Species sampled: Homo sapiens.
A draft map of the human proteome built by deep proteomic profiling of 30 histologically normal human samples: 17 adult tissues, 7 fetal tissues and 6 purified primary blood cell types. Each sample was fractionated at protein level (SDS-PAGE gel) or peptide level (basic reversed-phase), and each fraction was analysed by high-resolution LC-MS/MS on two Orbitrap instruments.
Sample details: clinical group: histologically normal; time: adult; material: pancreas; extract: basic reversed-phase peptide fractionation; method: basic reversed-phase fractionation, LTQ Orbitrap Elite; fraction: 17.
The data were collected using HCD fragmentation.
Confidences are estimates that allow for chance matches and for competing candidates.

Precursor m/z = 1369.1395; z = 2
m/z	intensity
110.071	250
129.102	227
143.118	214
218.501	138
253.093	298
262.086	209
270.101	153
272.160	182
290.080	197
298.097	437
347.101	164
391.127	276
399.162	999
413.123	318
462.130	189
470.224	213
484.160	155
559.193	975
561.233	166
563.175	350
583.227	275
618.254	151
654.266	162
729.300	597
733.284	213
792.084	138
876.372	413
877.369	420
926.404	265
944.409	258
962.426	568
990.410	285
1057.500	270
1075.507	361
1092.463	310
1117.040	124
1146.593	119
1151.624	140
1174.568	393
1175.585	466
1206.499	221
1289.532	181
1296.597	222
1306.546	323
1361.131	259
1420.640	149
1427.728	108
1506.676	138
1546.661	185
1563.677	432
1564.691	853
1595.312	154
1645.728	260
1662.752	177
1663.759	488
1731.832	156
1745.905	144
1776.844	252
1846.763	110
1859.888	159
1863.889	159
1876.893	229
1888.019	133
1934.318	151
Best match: GLTC[Carbamidomethyl]EGDKTIVGSITNTNFGIC[Carbamidomethyl]HDAG, 0.99
Modifications: carbamidomethylation on C4 and carbamidomethylation on C22 | Bond coverage: 15 of 25 | Observed mass: 2736.264 Da | Order taken from the database: G1-T3, C4-E5, S13-I14, T15-T17, G20-I21, H23-G26
Explained peaks:
  399.16 y4
  559.19 y5
  729.30 y7
  876.37 y8
  990.41 y9
  1306.55 y12
  1506.68 y14
  1563.68 y15
  1662.75 y16
  1876.89 y18
  272.16 b3
  561.23 b5
  618.25 b6
  733.28 b7
  962.43 b9
  1075.51 b10
  1174.57 b11
  654.27 y6-H2O
  1289.53 y12-NH3
  1546.66 y15-NH3
  1645.73 y16-NH3
  944.41 b9-H2O
  1057.50 b10-H2O
  143.12 a2
  253.09 internal HD
  262.09 internal TC[Carbamidomethyl]
  270.10 internal C[Carbamidomethyl]H-CO
  290.08 internal C[Carbamidomethyl]E
  298.10 internal C[Carbamidomethyl]H
  347.10 internal C[Carbamidomethyl]EG
  391.13 internal TC[Carbamidomethyl]E
  413.12 internal C[Carbamidomethyl]HD
  462.13 internal C[Carbamidomethyl]EGD
  484.16 internal C[Carbamidomethyl]HDA
  110.07 Imm-H
  877.37 y8 M+1